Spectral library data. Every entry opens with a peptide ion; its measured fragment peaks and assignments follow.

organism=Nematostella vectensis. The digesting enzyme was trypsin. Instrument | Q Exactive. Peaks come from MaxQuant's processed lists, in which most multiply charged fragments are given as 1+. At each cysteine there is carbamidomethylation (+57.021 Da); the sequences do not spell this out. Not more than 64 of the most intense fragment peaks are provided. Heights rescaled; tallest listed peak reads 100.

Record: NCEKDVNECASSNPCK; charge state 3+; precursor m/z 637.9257
(132.077,23%); (133.043,25%) "immonium C(cam)"; (147.112,6%) "y1"; (187.108,3%); (199.072,5%); (204.080,3%)
(216.098,3%) "internal-NE-CO"; (226.082,7%) "internal-NE-H2O"; (230.096,5%) "internal-PC-CO"; (240.134,5%); (244.094,8%) "internal-NE"; (247.086,5%) "a2"
(258.056,5%) "b2-NH3"; (258.090,14%) "internal-PC"; (272.069,5%); (275.081,23%) "b2"; (296.088,3%); (307.143,13%) "y2"
(313.114,6%); (327.129,3%); (328.061,5%); (386.188,5%) "y3-H2O"; (404.127,7%) "b3"; (404.196,93%) "y3"
(413.708,2%); (422.168,6%) "b7-NH3(2+)"; (422.219,2%); (430.681,3%) "b7(2+)"; (462.188,6%) "y8(2+)"; (481.204,2%)
(501.214,3%) "y4-NH3"; (518.242,15%) "y4"; (586.283,5%); (605.270,28%) "y5"; (617.234,3%); (630.217,6%) "b5-NH3"
(647.247,14%) "b5"; (692.302,100%) "y6"; (715.322,5%); (728.305,2%) "b6-H2O"; (729.289,6%) "b6-NH3"; (746.309,30%) "b6"
(754.827,7%) "y13(2+)"; (758.887,3%); (759.397,3%); (763.340,95%) "y7"; (787.398,5%); (843.447,13%)
(844.439,5%); (860.356,11%) "b7"; (905.361,9%) "y8-H2O"; (923.370,44%) "y8"; (930.468,5%); (954.358,3%)
(972.377,11%) "b8-NH3"; (972.385,5%); (989.396,19%) "b8"; (989.405,9%); (1041.396,9%); (1052.412,9%) "y9"
(1058.417,8%); (1166.460,2%) "y10"; (1637.685,11%) "y14"; (1912.958,13%)
Conf.: 99%

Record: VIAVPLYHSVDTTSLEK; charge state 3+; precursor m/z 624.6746
(129.103,27%) "y1-H2O"; (130.086,9%) "y1-NH3"; (136.076,39%) "immonium Y"; (143.118,13%); (147.113,18%) "y1"; (156.077,5%)
(159.092,18%); (166.086,7%); (169.134,7%); (171.113,8%); (173.129,42%); (175.119,13%)
(183.149,12%); (185.165,52%) "a2"; (187.087,6%); (189.087,12%); (197.129,7%); (199.108,12%)
(199.180,6%); (201.123,17%); (211.144,15%); (213.086,9%); (213.160,25%) "b2"; (215.138,8%)
(217.081,7%); (227.102,7%); (240.134,10%); (243.134,7%); (258.145,8%) "y2-H2O"; (274.119,6%)
(276.155,8%) "y2"; (284.197,19%) "b3"; (292.130,5%); (319.141,13%); (333.191,11%); (359.120,7%)
(374.207,6%) "internal-PLY"; (514.257,6%); (533.260,8%); (558.781,11%) "y10(2+)"; (581.307,20%); (741.389,8%)
(760.380,15%); (805.383,11%); (869.448,23%); (891.424,14%); (892.444,9%); (928.465,6%)
(936.503,9%) "prec(2+)"; (968.448,9%); (979.495,19%) "y9"; (987.563,9%); (990.525,6%); (991.492,6%)
(1022.508,19%); (1033.555,45%); (1048.533,23%); (1116.557,20%) "y10"; (1151.557,13%); (1247.616,53%)
(1279.612,20%) "y11"; (1471.741,11%) "y13-H2O"; (1489.752,100%) "y13"; (1588.820,6%) "y14"
Conf.: 99%

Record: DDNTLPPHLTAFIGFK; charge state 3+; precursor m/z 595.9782
(129.102,16%) "y1-H2O"; (136.076,28%); (143.081,4%); (147.113,3%) "y1"; (172.115,14%); (175.119,11%)
(183.149,3%); (185.056,10%); (197.128,2%); (199.180,3%); (201.123,4%); (202.082,3%)
(203.066,3%) "a2"; (203.102,4%); (215.139,4%); (216.097,4%); (217.137,53%); (228.133,2%)
(231.061,4%) "b2"; (231.097,10%); (233.165,3%); (235.143,2%); (245.131,15%); (246.091,19%)
(251.151,3%); (252.955,4%); (306.145,3%); (339.166,10%); (344.183,4%); (346.179,3%)
(351.204,4%) "y3"; (386.001,15%); (408.187,9%); (428.139,12%) "b4-H2O"; (446.152,5%) "b4"; (465.209,9%)
(475.222,5%); (489.276,14%); (516.315,2%); (586.821,3%); (602.365,30%); (626.330,3%)
(632.376,2%); (634.337,3%); (639.345,3%); (686.352,2%); (713.362,4%); (715.446,34%)
(783.436,3%) "y7"; (814.410,8%); (844.485,8%); (845.466,14%); (846.457,18%); (867.434,2%)
(885.444,2%); (896.520,8%) "y8"; (902.527,9%); (945.534,72%); (1033.584,29%) "y9"; (1048.508,8%)
(1130.631,20%) "y10"; (1227.661,3%); (1227.687,100%) "y11"; (1538.845,5%) "y14-NH3"
Conf.: 99%

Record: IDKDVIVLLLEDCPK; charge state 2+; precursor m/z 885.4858
(129.102,75%) "y1-H2O"; (130.065,12%); (130.086,12%) "y1-NH3"; (133.043,21%) "immonium C(cam)"; (136.076,31%); (147.113,17%) "y1"
(157.097,11%); (159.092,25%); (175.119,13%); (183.149,19%); (188.049,11%); (197.129,14%)
(201.123,12%) "a2"; (211.144,11%); (215.139,10%); (216.098,17%); (226.118,21%); (229.117,10%) "b2"
(242.150,12%); (244.130,20%) "internal-DK"; (244.165,21%) "y2"; (291.166,20%); (319.122,81%); (325.185,9%)
(344.142,7%); (347.116,43%); (404.196,28%) "y3"; (404.249,14%); (416.138,12%); (454.230,11%) "b4-H2O"
(472.242,40%) "b4"; (507.148,39%); (517.335,7%); (519.224,19%) "y4"; (559.321,18%); (571.311,40%) "b5"
(575.194,7%); (646.378,12%); (648.267,18%) "y5"; (674.262,11%); (684.393,25%) "b6"; (761.349,50%) "y6"
(783.461,14%) "b7"; (802.467,21%); (818.358,16%); (874.436,48%) "y7"; (949.410,19%); (981.612,65%)
(982.611,100%); (987.516,67%) "y8"; (1054.493,10%); (1086.583,90%) "y9"; (1094.698,52%); (1116.543,10%)
(1149.590,12%); (1163.553,44%); (1199.672,82%) "y10"; (1262.626,18%); (1298.743,21%) "y11"; (1413.768,40%) "y12"
(1422.663,17%); (1541.859,12%) "y13"; (1850.855,8%); (2068.977,8%)
Conf.: 99%